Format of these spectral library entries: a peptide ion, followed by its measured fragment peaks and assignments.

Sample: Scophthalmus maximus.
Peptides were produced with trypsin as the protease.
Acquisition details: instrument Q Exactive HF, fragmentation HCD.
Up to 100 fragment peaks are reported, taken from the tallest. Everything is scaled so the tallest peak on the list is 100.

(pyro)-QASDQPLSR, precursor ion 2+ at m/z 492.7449
110.071 36
115.087 5
120.081 19
128.107 7
129.102 51
130.086 21
133.043 9
136.076 45
143.118 7
147.113 43
155.082 9 "a2+"
159.077 4
173.128 35
175.119 30 "y1+"
183.077 9 "b2+"
183.112 6
185.165 16
187.145 10
193.097 30
199.072 8
199.181 5
201.123 28
203.067 10
213.160 5
215.139 7
217.082 6
218.151 6
219.149 6
221.103 8
223.157 4
233.129 16
235.145 9
237.124 6
244.094 7
244.166 28
247.145 6
249.098 13
251.151 8
258.144 7
261.125 10
262.151 19 "y2+"
270.108 5 "b3+"
276.157 10
280.111 14
284.172 5
291.672 5 "y5-H2O++"
292.165 27 "y5-NH3++"
313.113 7 "int. SDQ-H2O"
328.113 5
331.124 6 "int. SDQ"
339.130 6
367.125 7 "b4-H2O+"
374.215 6
375.234 7 "y3+"
377.203 11
385.137 11 "b4+"
392.716 7
402.162 7 "int. ASDQ"
428.265 4
443.242 9
472.288 100 "y4+"
472.373 6
474.224 20
475.216 13
483.239 5
483.731 5 "precursor-H2O++"
484.269 6
497.275 5
511.214 5
529.222 5
537.283 5
549.281 6
583.322 8 "y5-NH3+"
584.317 12
600.349 8 "y5+"
612.353 5
620.313 6
627.837 4
644.331 7
647.334 4
648.319 8
655.244 5
665.337 38
671.347 23
678.387 17
701.359 5
715.380 8 "y6+"
723.370 11
725.434 9
733.317 6
737.383 8
764.401 13
767.400 4
772.377 8
773.395 10
782.375 5
783.364 20
784.427 26
885.474 13
888.506 6
Match confidence: fairly high

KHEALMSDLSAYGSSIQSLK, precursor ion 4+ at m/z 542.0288
110.071 4 "immonium H"
119.049 3
120.081 11
129.102 9 "y1-H2O+"
130.086 4 "y1-NH3+"
136.076 100 "immonium Y"
143.118 7
145.060 3 "int. GS"
147.113 8 "y1+"
153.138 4
155.082 2
166.086 6
173.129 6 "int. LS-CO"
181.134 6
185.165 5
197.129 3
199.180 5
201.123 6 "int. LS"
203.065 4 "int. SD"
207.114 4
209.128 8
213.159 4
215.139 12
221.092 2 "int. YG"
225.969 3
260.198 4 "y2+"
276.168 3
316.150 3 "int. SDL"
317.687 4
322.186 3
337.187 3
347.228 11 "y3+"
355.685 3 "b6++"
356.684 4
380.194 6
385.169 3
401.226 4 "y8-H2O++"
403.749 7
419.725 8
420.228 27
447.714 3 "b8-H2O++"
451.247 4
456.716 13 "b8++"
457.283 4 "y4-H2O+"
458.262 5 "y4-NH3+"
460.252 12
466.243 3 "b4+"
475.289 13 "y4+"
482.756 4 "y9-H2O++"
491.760 5 "y9++"
499.260 3
504.255 3 "b9-H2O++"
513.256 11 "b9++"
526.755 3
533.785 4
534.283 4
547.769 21 "b10-H2O++"
556.774 10 "b10++"
569.291 3
578.298 3
579.324 9 "b5+"
583.286 18 "b11-H2O++"
588.371 12 "y5+"
592.291 12 "b11++"
597.298 3
653.342 5
675.405 15 "y6+"
710.363 6 "b6+"
712.366 3
726.876 4
727.387 3
737.356 3
742.389 6
748.402 6
759.380 8
762.437 16 "y7+"
763.455 3
783.436 2
797.398 2 "b7+"
801.444 7 "y8-H2O+"
806.418 5
819.456 36 "y8+"
821.440 3
838.441 4
839.444 11
872.466 3
876.453 20
883.524 3
912.417 8 "b8+"
913.436 4
919.503 6
964.503 5 "y9-H2O+"
981.458 2
982.513 7 "y9+"
987.532 8
1035.539 3 "y10-H2O+"
1053.538 3
1094.528 4 "b10-H2O+"
1112.548 3 "b10+"
1183.575 6 "b11+"
Match confidence: high